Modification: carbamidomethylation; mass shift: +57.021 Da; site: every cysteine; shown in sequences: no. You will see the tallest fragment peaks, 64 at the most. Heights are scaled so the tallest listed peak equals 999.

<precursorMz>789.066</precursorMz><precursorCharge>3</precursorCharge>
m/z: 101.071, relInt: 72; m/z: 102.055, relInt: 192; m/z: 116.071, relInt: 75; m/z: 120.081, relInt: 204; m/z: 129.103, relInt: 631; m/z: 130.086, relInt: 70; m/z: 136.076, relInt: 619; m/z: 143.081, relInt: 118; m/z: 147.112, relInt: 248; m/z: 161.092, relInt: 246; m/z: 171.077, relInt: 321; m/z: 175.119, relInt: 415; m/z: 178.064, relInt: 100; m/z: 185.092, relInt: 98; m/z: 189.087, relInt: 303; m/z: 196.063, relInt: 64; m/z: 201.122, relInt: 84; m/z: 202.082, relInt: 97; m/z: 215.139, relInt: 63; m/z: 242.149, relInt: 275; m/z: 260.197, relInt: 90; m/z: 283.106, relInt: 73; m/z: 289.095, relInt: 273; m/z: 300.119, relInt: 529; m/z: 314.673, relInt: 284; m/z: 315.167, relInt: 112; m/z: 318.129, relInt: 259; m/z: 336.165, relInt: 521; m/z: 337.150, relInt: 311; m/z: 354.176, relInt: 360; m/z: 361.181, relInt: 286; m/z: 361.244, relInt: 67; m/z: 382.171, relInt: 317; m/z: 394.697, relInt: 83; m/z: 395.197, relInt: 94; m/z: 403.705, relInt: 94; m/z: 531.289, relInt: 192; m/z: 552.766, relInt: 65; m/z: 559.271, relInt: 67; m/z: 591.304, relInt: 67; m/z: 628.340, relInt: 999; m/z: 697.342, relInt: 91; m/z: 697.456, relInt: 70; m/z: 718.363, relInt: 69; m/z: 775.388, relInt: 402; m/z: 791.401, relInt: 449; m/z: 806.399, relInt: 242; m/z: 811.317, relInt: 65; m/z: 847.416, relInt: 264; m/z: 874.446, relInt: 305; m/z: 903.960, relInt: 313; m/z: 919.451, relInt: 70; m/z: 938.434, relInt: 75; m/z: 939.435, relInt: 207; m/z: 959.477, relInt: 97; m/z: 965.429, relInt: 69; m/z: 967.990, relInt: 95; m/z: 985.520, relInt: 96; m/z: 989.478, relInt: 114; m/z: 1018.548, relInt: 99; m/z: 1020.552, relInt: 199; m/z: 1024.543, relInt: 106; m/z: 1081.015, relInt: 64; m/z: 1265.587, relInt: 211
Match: STELQISNVKFEDVGGNDATLK - 0.99
Modified residues: none
Elemental formula: C101H165N27O38
Monoisotopic mass: 2364.1809 Da
Cleavages seen: 14 of 21
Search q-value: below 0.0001
Source protein: Nuclear valosin-containing protein-like (Nvl, Q9DBY8)
Location: 253-274
Taxon: Mus musculus
Fragment annotation: 101.071 is imm. Q | 102.055 is imm. E | 120.081 is imm. F | 129.103 is y1-H2O | 130.086 is y1-NH3 | 147.112 is y1 | 161.092 is a2 | 171.077 is b2-H2O | 189.087 is b2 | 260.197 is y2 | 300.119 is b3-H2O | 315.167 is int. ISN | 318.129 is b3 | 361.244 is y3 | 559.271 is b5 | 697.342 is y13(2+) | 718.363 is y7 | 775.388 is y8 | 847.416 is y16(2+) | 874.446 is y9 | 903.960 is y17(2+) | 959.477 is y18-NH3(2+) | 967.990 is y18(2+) | 989.478 is y10 | 1024.543 is y19(2+) | 1265.587 is y12

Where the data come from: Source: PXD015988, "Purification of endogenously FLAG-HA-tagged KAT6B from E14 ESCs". Source species: Mus musculus. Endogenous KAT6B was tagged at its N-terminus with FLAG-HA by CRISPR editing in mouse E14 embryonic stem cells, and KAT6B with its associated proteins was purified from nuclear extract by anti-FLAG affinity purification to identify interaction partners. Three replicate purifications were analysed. Conditions of this sample: strain: E14 embryonic stem cells; material: nuclear extract; genotype: endogenous N-terminal FLAG-HA-tagged Kat6b; treatment: FLAG affinity purification, bait KAT6B; extract: anti-FLAG pull-down eluate, in-gel trypsin digest. The enzyme used for digestion was trypsin. The measurements used Orbitrap Fusion Lumos as the mass spectrometer and HCD for fragmentation.